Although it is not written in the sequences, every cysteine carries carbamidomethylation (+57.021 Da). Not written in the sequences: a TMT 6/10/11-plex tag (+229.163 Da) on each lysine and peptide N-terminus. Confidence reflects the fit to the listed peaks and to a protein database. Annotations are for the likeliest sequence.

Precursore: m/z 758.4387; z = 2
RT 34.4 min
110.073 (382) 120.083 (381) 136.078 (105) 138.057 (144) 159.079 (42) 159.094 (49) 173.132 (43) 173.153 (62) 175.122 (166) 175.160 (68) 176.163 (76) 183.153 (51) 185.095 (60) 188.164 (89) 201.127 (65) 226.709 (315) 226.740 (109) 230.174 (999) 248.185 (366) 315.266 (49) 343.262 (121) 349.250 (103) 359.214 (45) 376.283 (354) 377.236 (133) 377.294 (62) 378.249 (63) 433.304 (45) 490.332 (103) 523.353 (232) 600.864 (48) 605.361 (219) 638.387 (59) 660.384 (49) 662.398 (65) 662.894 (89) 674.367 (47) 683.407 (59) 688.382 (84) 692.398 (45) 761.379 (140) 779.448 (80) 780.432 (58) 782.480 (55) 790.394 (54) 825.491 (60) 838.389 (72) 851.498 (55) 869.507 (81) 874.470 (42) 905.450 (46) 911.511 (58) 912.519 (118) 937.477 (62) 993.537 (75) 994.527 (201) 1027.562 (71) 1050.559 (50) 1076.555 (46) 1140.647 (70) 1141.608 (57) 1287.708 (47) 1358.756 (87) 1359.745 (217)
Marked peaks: 120.083 [imm F], 230.174 [cleaved tag], 349.250 [a1], 376.283 [y1], 377.236 [b1], 490.332 [b2], 523.353 [y2], 605.361 [b3], 638.387 [y3], 674.367 [b4-H2O], 692.398 [b4], 779.448 [b5], 911.511 [y6], 993.537 [b7]
Suggested sequence: FLDSSVDFK, probability 0.99
Modified residues: only the fixed ones
Chemical formula: C65[13C]8H112N12[15N]2O20
Backbone bonds with an ion: 8 of 8
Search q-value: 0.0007
Neutral mass: 1514.863 Da
Order not fixed by the main ion series: none

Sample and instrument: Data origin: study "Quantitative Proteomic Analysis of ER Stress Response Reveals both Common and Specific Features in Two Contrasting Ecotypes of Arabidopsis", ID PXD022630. The sample derives from Arabidopsis thaliana. Sample details: material: whole seedlings. For digestion, trypsin was used. Data were collected with HCD fragmentation on Q Exactive.